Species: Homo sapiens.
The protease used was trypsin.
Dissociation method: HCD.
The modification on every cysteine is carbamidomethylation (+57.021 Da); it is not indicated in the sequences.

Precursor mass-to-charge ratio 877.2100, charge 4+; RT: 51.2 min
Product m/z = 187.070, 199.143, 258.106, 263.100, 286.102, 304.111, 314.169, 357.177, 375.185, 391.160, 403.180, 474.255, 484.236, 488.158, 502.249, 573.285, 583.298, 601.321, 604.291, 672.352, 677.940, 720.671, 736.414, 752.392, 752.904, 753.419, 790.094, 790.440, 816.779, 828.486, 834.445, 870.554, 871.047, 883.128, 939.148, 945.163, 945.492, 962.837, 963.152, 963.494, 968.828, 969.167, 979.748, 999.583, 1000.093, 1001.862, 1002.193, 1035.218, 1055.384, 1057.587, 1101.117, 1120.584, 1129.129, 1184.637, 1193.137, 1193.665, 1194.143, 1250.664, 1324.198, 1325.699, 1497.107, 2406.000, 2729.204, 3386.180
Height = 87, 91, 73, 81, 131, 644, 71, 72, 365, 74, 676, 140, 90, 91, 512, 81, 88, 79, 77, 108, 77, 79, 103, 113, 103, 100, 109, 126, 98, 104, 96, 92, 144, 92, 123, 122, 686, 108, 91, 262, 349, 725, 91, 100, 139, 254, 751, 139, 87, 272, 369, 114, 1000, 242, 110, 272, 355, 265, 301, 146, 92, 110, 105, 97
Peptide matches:
  TSDVVVAGEFDQGSDEENIQVLKIAKVFKNPK via the M+1 peak [highly likely]
Mods: none | Formula: C155H250N40O52 | Monoisotopic mass: 3503.8148 Da | Share of listed intensity explained: 67% | Bonds covered: 11 of 31 | Precursor neutral mass: 3504.811 Da (M+1 peak) | Order not shown by the fragments: T1-D3, G8-E9, G13-D15, N18-K32
Peak labels: 187.070 (int GE) | 199.143 (int VV) | 258.106 (int AGE) | 263.100 (int FD) | 286.102 (b3-H2O) | 304.111 (b3) | 314.169 (int DVV) | 357.177 (int ENI) | 375.185 (a4) | 391.160 (int FDQ) | 403.180 (b4) | 474.255 (a5) | 484.236 (b5-H2O) | 488.158 (int DEEN) | 502.249 (b5) | 583.298 (b6-H2O) | 601.321 (b6) | 672.352 (b7) | 870.554 (y15 2+) | 883.128 (y23 3+) | 945.163 (y25 3+) | 945.492 (y25 3+ isotope) | 968.828 (y26 3+) | 969.167 (y26 3+ isotope) | 999.583 (y17 2+) | 1000.093 (y17 2+ isotope) | 1001.862 (y27 3+) | 1002.193 (y27 3+ isotope) | 1129.129 (y20 2+) | 1184.637 (y21-NH3 2+) | 1193.137 (y21 2+) | 1250.664 (y22 2+) | 1324.198 (y23 2+)